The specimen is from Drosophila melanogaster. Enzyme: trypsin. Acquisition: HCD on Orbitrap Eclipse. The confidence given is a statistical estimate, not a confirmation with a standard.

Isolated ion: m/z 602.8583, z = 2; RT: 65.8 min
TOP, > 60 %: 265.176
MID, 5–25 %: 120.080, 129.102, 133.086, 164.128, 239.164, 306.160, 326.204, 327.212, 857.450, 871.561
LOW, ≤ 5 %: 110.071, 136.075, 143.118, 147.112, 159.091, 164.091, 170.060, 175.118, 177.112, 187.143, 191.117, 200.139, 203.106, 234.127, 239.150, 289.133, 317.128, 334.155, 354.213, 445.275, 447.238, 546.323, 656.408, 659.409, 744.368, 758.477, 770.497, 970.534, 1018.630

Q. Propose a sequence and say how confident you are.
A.
1. WFLVITQLGK: 99%

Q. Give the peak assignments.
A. 147.112 (y1); 445.275 (y4); 546.323 (y5); 659.409 (y6); 758.477 (y7); 871.561 (y8); 1018.630 (y9); 334.155 (b2); 447.238 (b3); 129.102 (y1-18); 306.160 (a2); 120.080 (F immonium); 159.091 (W immonium)

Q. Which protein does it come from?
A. AT13539p (BcDNA:AT13539, Q9VPP7), residues 37 to 46.

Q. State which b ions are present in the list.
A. b2 and b3.